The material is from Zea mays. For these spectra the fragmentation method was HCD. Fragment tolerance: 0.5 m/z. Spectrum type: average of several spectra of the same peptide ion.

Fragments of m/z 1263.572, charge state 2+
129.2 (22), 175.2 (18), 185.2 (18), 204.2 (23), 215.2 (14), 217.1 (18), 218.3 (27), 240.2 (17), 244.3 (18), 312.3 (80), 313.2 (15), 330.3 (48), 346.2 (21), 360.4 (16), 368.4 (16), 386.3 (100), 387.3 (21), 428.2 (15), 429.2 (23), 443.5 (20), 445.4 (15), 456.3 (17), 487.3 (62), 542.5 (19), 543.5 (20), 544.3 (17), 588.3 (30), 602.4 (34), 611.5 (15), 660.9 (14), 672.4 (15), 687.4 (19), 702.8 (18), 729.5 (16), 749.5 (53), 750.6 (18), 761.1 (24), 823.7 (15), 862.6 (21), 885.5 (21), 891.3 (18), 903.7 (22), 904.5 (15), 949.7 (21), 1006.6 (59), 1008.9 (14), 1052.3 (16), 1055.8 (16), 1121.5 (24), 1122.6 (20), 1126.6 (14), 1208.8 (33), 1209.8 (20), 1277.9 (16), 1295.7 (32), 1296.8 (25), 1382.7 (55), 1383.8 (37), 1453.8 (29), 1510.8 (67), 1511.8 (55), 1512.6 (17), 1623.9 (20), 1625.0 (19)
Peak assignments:
- 218.3: y2 +AK
- 386.3: y4 +PA
- 487.3: y5 +T
- 602.4: y6 +D
- 749.5: y7 +F
- 862.6: y8 +I
- 949.7: y9 +S
- 1006.6: y10 +G
- 1121.5: y11 +D
- 1208.8: y12 +S
- 1295.7: y13 +S
- 1382.7: y14 +S
- 1453.8: y15 +A
- 1510.8: y16 +G
- 1623.9: y17 +L
- 217.1: b2 +DT
- 330.3: b3 +L
- 429.2: b4 +V
- 129.2: y1-H2O
- 368.4: y4-H2O
- 312.3: b3-H2O
- 885.5: b8-H2O
- 1126.6: b11-H2O
- 387.3: y4 M+1
- 750.6: y7 M+1
- 1122.6: y11 M+1
- 1209.8: y12 M+1
- 1296.8: y13 M+1
- 1383.8: y14 M+1
- 1511.8: y16 M+1
- 1625.0: y17 M+1
Candidates:
* DTLVDDDELGASSSDGSIFDTPAAK, high, 99%
Molecular formula: C105H164N26O46
Intensity explained: 65%